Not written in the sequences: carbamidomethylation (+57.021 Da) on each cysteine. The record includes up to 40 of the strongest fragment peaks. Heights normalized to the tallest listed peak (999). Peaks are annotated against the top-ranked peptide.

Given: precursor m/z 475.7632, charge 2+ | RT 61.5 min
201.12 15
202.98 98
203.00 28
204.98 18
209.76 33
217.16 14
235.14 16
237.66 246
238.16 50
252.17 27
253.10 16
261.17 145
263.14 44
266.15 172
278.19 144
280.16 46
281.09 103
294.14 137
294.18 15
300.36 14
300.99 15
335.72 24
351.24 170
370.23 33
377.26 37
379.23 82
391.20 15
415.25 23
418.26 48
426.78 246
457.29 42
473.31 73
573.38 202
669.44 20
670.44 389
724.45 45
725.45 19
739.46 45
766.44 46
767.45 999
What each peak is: 278.19: y2 +PR[+6.0201], 377.26: y3 +V, 237.66: y4^2 +P, 573.38: y5 +V, 670.44: y6 +P, 335.72: y6^2, 281.09: b2 +LS[+79.9663], 261.17: y2-NH3, 457.29: y4-NH3, 739.46: y7-H3PO4, 370.23: y7-H3PO4^2, 280.16: b3-H3PO4, 379.23: b4-H3PO4, 253.10: a2, 426.78: parent-H3PO4^2, 294.18: PVP internal
What it could be: {"LS[+79.9663]PVPVPR[+6.0201]": 0.99}
Modified residues: phosphorylation on S2 and a heavy SILAC label on R8
Calculated monoisotopic mass: 949.5093 Da
Error: +2.6 ppm
Backbone bonds with an ion: 5 of 7
Order not shown by the fragments: L1-S2, P7-R8

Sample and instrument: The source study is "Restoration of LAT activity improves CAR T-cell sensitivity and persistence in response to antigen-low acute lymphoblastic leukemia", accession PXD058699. Sample source (organism): Homo sapiens. Sample details: strain: Jurkat (CD22BBz CAR clone) co-incubated with NALM6; material: cells; time: 15 min co-incubation; extract: phosphopeptides (TiO2 and Fe-NTA enrichment); fraction: high pH fraction 11. Digested with trypsin. Fragment spectra were generated by HCD and measured on Q Exactive HF-X.